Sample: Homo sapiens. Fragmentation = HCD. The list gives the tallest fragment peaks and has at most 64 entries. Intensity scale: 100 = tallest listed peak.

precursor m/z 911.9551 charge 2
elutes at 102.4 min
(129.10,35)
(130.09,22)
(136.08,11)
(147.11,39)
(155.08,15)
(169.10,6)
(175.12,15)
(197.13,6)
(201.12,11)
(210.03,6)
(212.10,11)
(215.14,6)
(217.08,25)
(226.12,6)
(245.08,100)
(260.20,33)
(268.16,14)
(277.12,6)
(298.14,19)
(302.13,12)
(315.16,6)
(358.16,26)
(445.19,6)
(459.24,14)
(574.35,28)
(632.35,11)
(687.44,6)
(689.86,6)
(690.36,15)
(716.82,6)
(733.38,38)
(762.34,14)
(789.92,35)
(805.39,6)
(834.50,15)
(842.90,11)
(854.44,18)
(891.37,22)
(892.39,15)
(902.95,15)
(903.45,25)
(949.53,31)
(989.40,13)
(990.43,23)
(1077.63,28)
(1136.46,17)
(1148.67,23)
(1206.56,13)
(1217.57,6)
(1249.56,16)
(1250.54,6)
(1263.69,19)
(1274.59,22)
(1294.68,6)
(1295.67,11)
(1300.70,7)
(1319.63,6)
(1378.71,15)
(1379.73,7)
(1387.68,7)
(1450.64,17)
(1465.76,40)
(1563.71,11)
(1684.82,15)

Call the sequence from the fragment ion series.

For precursor m/z 911.9551 and charge 2+: neutral mass 1821.896 Da.

The y-ion series, read from the C-terminus, with a start of 19.018 (water plus a proton):
y1 147.11: +128.09 = K
y2 260.20: +113.09 = L/I
y? 574.35: +314.15 = maybe Q + W; order not shown
y? 687.44: +113.09 = L/I
y? 834.50: +147.06 = F
y? 949.53: +115.03 = D
y? 1077.63: +128.10 = K
y? 1148.67: +71.04 = A
y? 1263.69: +115.02 = D
y? 1378.71: +115.02 = D
y? 1465.76: +87.05 = S
Delta (MH+ - last y): 357.14 = a gap (residues unknown)

The b series is read from the N-terminus and starts from a proton (1.007):
b2 245.08: +244.07 = maybe D + E, or M(+15.99) + P; order not shown
b3 358.16: +113.08 = L/I
b4 445.19: +87.03 = S
b? 989.40: +544.21 = a gap (residues unknown)
b? 1136.46: +147.06 = F
b? 1249.56: +113.10 = L/I
b? 1450.64: +201.08 = maybe N + S; order not shown
b? 1563.71: +113.07 = L/I
The gap from the last b ion to the whole peptide (MH+, less water) is 241.18, which corresponds to maybe K + L/I; order not shown

That gives <gap 244.07>LSDDAKDFL<gap 201.08>LLK; these steps do not settle the rest. L is written for L/I.

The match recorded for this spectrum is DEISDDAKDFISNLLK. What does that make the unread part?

The gap of 244.07 is DE, calculated 244.070.
The gap of 201.08 is SN, calculated 201.075.
Its calculated mass is 1821.900 Da, and the precursor gives 1821.896.

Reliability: very high, 99%
Interpreted peaks: 129.10 -> y1-H2O | 130.09 -> y1-NH3 | 147.11 -> y1 | 201.12 -> int. IS | 217.08 -> a2 | 245.08 -> b2 | 260.20 -> y2 | 315.16 -> int. DAK | 358.16 -> b3 | 445.19 -> b4 | 574.35 -> y5 | 632.35 -> y11++ | 687.44 -> y6 | 689.86 -> y12++ | 716.82 -> b13-H2O++ | 733.38 -> y13++ | 789.92 -> y14++ | 834.50 -> y7 | 854.44 -> y15++ | 902.95 -> parent-H2O++ | 903.45 -> parent-NH3++ | 949.53 -> y8 | 989.40 -> b9 | 1077.63 -> y9 | 1136.46 -> b10 | 1148.67 -> y10 | 1249.56 -> b11 | 1263.69 -> y11 | 1378.71 -> y12 | 1450.64 -> b13 | 1465.76 -> y13 | 1563.71 -> b14